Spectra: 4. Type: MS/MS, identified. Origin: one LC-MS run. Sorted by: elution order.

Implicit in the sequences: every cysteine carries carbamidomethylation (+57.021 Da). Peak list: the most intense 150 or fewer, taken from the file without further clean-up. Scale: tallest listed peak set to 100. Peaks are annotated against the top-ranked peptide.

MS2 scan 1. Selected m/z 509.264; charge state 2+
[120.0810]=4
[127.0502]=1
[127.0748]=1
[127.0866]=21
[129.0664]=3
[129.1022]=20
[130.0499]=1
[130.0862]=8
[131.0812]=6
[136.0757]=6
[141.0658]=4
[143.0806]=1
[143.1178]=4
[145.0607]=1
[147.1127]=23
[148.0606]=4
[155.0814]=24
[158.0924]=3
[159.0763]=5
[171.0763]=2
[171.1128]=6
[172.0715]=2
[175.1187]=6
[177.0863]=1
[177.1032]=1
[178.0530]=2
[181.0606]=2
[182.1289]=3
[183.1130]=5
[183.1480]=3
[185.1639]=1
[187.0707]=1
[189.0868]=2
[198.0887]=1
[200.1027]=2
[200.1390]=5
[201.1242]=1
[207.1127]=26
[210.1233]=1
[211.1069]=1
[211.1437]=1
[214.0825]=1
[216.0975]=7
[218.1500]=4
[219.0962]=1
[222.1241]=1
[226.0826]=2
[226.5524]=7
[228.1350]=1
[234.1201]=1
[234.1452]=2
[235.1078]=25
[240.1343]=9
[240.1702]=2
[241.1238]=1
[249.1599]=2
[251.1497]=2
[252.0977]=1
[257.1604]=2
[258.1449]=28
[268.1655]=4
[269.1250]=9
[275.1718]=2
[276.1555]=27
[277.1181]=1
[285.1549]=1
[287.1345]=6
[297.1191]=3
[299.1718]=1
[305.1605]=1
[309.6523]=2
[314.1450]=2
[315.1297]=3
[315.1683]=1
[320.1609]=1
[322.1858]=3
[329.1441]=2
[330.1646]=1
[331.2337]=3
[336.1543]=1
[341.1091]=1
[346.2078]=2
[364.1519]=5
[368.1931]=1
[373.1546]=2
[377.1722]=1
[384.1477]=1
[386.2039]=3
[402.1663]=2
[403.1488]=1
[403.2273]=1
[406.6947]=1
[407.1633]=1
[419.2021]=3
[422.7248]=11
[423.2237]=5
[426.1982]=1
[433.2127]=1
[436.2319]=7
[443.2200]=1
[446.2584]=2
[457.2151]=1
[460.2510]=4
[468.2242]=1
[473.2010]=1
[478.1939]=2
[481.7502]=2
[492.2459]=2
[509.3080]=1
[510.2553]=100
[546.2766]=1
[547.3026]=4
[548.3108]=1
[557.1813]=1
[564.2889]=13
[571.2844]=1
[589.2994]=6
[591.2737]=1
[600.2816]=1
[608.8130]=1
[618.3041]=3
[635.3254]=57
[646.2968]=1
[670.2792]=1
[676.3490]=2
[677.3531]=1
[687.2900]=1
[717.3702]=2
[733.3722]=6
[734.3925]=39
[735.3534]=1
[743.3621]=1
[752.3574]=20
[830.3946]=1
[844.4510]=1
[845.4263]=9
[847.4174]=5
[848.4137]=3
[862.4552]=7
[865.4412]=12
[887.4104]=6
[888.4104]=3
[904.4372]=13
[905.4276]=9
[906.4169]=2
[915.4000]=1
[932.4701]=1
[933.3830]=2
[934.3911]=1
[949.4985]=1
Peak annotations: 147.1127 y1 +K | 218.1500 y2 +A | 331.2337 y3 +I | 446.2584 y4 +D | 547.3026 y5 +T | 676.3490 y6 +E | 733.3722 y7 +G | 847.4174 y8 +N | 904.4372 y9 +G | 171.1128 b2 +LG | 285.1549 b3 +N | 687.2900 b7 | 129.1022 y1-H2O | 130.0862 y1-NH3 | 200.1390 y2-H2O | 201.1242 y2-NH3 | 330.1646 y6-NH3^2 | 830.3946 y8-NH3 | 887.4104 y9-NH3 | 143.1178 a2 | 257.1604 a3 | 548.3108 y5 isotope | 677.3531 y6 isotope | 848.4137 y8 isotope | 888.4104 y9-NH3 isotope
What it could be:
#1 LGNGETDIAK	90%
Elemental formula: C42H72N12O17
Species: Fervidobacterium pennivorans

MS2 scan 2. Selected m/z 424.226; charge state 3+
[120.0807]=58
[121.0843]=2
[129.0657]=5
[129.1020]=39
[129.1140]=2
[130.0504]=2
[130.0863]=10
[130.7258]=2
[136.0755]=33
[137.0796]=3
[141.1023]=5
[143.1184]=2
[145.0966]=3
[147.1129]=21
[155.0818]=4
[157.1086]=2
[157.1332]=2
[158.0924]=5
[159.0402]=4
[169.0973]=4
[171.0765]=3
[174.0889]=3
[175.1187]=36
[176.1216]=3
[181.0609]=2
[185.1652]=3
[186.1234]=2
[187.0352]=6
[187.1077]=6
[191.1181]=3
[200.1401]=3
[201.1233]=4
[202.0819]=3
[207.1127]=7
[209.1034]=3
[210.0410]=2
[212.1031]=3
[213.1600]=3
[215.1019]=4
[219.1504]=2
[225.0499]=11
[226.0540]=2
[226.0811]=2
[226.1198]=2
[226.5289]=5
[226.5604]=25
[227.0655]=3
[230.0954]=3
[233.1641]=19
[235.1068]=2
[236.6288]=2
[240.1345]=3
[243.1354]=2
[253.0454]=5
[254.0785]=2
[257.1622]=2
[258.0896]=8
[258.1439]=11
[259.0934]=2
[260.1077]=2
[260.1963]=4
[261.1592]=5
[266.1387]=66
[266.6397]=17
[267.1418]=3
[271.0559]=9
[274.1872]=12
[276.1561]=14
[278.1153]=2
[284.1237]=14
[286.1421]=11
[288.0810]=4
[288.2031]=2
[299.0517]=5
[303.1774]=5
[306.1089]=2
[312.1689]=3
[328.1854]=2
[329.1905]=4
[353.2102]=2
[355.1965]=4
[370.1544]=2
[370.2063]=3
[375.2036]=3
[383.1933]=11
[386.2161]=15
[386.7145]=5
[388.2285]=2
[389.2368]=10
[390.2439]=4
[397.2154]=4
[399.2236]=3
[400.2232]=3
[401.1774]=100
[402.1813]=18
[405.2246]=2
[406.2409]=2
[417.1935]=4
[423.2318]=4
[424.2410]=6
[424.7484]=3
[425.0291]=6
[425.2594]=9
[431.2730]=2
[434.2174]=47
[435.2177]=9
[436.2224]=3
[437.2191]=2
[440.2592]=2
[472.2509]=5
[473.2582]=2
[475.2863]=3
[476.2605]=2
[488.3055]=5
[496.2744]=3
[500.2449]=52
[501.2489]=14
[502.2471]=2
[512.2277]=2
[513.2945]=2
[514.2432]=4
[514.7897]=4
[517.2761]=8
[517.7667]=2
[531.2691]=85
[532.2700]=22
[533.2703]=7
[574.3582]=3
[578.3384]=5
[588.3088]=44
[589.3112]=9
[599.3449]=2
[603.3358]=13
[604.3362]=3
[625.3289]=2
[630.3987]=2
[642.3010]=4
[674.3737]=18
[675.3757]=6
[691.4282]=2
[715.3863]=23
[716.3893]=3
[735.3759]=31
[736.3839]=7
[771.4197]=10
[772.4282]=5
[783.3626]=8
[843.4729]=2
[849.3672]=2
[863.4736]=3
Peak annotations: 147.1129 y1 +K | 276.1561 y2 +E | 389.2368 y3 +I | 488.3055 y4 +V | 603.3358 y5 +D | 674.3737 y6 +A | 771.4197 y7 +P | 386.2161 y7^2 | 401.1774 b3 +RED | 500.2449 b4 +V | 783.3626 b7 +PAD | 129.1020 y1-H2O | 130.0863 y1-NH3 | 258.1439 y2-H2O | 129.1140 a1 | 472.2509 a4 | 284.1237 internal-PAD | 286.1421 internal-ADV | 328.1854 internal-DVI | 383.1933 internal-DVPA | 399.2236 internal-ADVI | 496.2744 internal-PADVI | 386.7145 y7^2 isotope | 390.2439 y3 isotope | 402.1813 b3 isotope | 473.2582 a4 isotope | 501.2489 b4 isotope | 604.3362 y5 isotope | 675.3757 y6 isotope | 772.4282 y7 isotope
What it could be:
#1 REDVPADVIEK	99%
Elemental formula: C54H91N15O20
Species: Fervidobacterium pennivorans
Probably mixed in: YAGNGDIFKGAR (3+), giving 175.1187 y1 | 235.1068 b2 | 303.1774 y3 | 431.2730 y4 | 578.3384 y5 | 691.4282 y6 | 863.4736 y8

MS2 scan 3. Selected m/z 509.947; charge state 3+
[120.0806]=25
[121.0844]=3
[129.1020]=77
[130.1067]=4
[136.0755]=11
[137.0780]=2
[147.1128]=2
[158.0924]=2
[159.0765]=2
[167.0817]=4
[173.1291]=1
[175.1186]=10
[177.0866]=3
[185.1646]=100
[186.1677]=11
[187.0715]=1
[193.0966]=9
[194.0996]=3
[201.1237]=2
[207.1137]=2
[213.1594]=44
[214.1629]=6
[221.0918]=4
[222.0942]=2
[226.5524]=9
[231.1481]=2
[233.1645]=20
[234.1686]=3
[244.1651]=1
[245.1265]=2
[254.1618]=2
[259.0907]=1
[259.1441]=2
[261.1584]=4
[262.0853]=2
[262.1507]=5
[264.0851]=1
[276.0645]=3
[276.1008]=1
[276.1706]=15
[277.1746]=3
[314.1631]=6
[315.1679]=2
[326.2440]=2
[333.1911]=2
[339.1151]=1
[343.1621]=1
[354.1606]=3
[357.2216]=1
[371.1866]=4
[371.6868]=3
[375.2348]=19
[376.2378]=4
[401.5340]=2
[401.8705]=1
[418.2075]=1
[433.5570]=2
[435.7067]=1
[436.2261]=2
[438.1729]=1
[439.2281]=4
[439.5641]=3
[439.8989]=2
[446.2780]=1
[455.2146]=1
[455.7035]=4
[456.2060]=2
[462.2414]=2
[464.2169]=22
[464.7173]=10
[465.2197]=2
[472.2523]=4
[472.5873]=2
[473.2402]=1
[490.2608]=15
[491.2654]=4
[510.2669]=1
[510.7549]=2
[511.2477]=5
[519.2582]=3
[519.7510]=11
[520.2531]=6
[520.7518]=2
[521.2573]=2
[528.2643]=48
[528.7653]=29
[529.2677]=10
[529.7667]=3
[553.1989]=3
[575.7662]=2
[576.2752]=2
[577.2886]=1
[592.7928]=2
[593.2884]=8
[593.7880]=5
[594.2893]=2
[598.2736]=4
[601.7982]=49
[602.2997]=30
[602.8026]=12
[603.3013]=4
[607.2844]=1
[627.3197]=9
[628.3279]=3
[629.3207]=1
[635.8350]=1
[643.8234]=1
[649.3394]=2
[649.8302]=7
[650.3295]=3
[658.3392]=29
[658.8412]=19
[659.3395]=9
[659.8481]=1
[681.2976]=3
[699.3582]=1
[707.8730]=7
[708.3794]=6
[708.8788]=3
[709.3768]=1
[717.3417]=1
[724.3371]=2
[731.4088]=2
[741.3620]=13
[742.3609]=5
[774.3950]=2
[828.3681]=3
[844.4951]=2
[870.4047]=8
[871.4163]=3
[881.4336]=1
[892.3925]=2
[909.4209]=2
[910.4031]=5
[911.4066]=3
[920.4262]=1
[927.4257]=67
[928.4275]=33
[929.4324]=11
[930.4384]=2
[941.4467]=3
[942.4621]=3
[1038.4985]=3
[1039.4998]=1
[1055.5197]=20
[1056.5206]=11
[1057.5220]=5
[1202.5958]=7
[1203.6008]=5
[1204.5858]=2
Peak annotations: 175.1186 y1 +R | 262.1507 y2 +S | 375.2348 y3 +L | 490.2608 y4 +D | 627.3197 y5 +H | 314.1631 y5^2 | 741.3620 y6 +N | 371.1866 y6^2 | 870.4047 y7 +E | 435.7067 y7^2 | 927.4257 y8 +G | 464.2169 y8^2 | 1055.5197 y9 +K | 528.2643 y9^2 | 1202.5958 y10 +F | 601.7982 y10^2 | 401.5340 y10^3 | 658.3392 y11^2 +I | 439.2281 y11^3 | 707.8730 y12^2 +V | 213.1594 b2 +LV | 326.2440 b3 +I | 158.0924 y1-NH3 | 245.1265 y2-NH3 | 357.2216 y3-H2O | 472.2523 y4-H2O | 724.3371 y6-NH3 | 909.4209 y8-H2O | 910.4031 y8-NH3 | 455.2146 y8-H2O^2 | 455.7035 y8-NH3^2 | 1038.4985 y9-NH3 | 519.2582 y9-H2O^2 | 519.7510 y9-NH3^2 | 592.7928 y10-H2O^2 | 593.2884 y10-NH3^2 | 649.3394 y11-H2O^2 | 649.8302 y11-NH3^2 | 699.3582 y12-NH3^2 | 185.1646 a2 | 159.0765 internal-GE-CO | 173.1291 internal-LS-CO | 187.0715 internal-GE | 201.1237 internal-LS | 233.1645 internal-IF-CO | 261.1584 internal-IF | 276.1706 internal-FK | 315.1679 internal-KGE | 333.1911 internal-FKG | 438.1729 internal-GENH | 446.2780 internal-IFKG | 120.0806 imm. F | 121.0844 imm. F isotope | 186.1677 a2 isotope | 214.1629 b2 isotope | 234.1686 internal-IF-CO isotope | 277.1746 internal-FK isotope | 371.6868 y6^2 isotope | 376.2378 y3 isotope | 401.8705 y10^3 isotope | 439.5641 y11^3 isotope | 439.8989 y11^3 2nd isotope | 456.2060 y8-NH3^2 isotope | 464.7173 y8^2 isotope | 465.2197 y8^2 2nd isotope | 491.2654 y4 isotope | 520.2531 y9-NH3^2 isotope | 520.7518 y9-NH3^2 2nd isotope | 521.2573 y9-NH3^2 3rd isotope | 528.7653 y9^2 isotope | 529.2677 y9^2 2nd isotope | 529.7667 y9^2 3rd isotope | 593.7880 y10-NH3^2 isotope | 594.2893 y10-NH3^2 2nd isotope | 602.2997 y10^2 isotope | 602.8026 y10^2 2nd isotope | 603.3013 y10^2 3rd isotope | 628.3279 y5 isotope | 650.3295 y11-NH3^2 isotope | 658.8412 y11^2 isotope | 659.3395 y11^2 2nd isotope | 708.3794 y12^2 isotope | 708.8788 y12^2 2nd isotope | 709.3768 y12^2 3rd isotope | 742.3609 y6 isotope | 911.4066 y8-NH3 isotope | 928.4275 y8 isotope | 929.4324 y8 2nd isotope | 930.4384 y8 3rd isotope | 1039.4998 y9-NH3 isotope | 1056.5206 y9 isotope | 1057.5220 y9 2nd isotope | 1203.6008 y10 isotope
What it could be:
#1 LVIFKGENHDLSR	99%
Elemental formula: C68H110N20O20
Species: Fervidobacterium pennivorans

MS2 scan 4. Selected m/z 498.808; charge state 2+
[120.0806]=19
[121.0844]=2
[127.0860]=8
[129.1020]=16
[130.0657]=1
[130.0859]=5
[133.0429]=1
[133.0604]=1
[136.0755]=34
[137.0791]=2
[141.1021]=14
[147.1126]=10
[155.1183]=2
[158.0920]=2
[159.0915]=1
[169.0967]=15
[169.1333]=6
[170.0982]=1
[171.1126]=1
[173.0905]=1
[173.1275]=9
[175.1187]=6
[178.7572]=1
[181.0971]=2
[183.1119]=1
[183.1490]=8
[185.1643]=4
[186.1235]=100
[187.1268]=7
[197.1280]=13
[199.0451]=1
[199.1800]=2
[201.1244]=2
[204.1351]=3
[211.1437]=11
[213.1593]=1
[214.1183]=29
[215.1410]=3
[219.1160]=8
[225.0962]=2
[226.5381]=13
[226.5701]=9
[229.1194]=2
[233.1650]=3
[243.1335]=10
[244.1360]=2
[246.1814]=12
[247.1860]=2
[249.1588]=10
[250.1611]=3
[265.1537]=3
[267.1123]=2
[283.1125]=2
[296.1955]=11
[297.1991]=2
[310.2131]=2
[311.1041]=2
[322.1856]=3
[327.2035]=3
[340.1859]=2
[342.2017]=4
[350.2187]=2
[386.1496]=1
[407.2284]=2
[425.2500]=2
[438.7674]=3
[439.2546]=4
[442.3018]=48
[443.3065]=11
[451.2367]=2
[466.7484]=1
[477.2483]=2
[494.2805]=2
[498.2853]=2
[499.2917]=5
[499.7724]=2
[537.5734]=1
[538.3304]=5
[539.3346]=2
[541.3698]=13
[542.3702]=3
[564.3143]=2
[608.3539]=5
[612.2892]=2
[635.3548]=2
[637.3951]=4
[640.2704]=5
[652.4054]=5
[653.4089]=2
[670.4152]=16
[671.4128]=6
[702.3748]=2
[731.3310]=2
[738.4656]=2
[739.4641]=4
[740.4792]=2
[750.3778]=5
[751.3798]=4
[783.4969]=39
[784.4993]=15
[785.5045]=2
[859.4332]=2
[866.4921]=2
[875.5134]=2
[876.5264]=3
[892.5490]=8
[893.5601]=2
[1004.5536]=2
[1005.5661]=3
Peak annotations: 147.1126 y1 +K | 246.1814 y2 +V | 442.3018 y4 +PV | 541.3698 y5 +V | 670.4152 y6 +E | 783.4969 y7 +I | 214.1183 b2 +NV | 327.2035 b3 +I | 129.1020 y1-H2O | 130.0859 y1-NH3 | 652.4054 y6-H2O | 186.1235 a2 | 169.1333 internal-VP-CO | 185.1643 internal-VI-CO | 197.1280 internal-VP | 201.1244 internal-EV-CO | 213.1593 internal-VI | 215.1410 internal-IE-CO | 229.1194 internal-EV | 243.1335 internal-IE | 296.1955 internal-VPV | 342.2017 internal-VIE | 439.2546 internal-IEVP | 187.1268 a2 isotope | 244.1360 internal-IE isotope | 247.1860 y2 isotope | 297.1991 internal-VPV isotope | 443.3065 y4 isotope | 542.3702 y5 isotope | 653.4089 y6-H2O isotope | 671.4128 y6 isotope | 784.4993 y7 isotope | 785.5045 y7 2nd isotope
What it could be:
#1 NVIEVPVVK	99%
Elemental formula: C46H81N11O13
Species: Fervidobacterium pennivorans

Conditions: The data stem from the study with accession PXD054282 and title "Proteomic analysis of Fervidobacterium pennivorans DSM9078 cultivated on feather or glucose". Sample origin: Fervidobacterium pennivorans DSM 9078. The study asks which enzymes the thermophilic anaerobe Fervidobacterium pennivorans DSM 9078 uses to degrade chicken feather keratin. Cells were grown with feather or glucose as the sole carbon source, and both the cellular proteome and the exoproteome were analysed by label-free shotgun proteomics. Peptides were produced with trypsin as the protease. MS used: Orbitrap Exploris 480.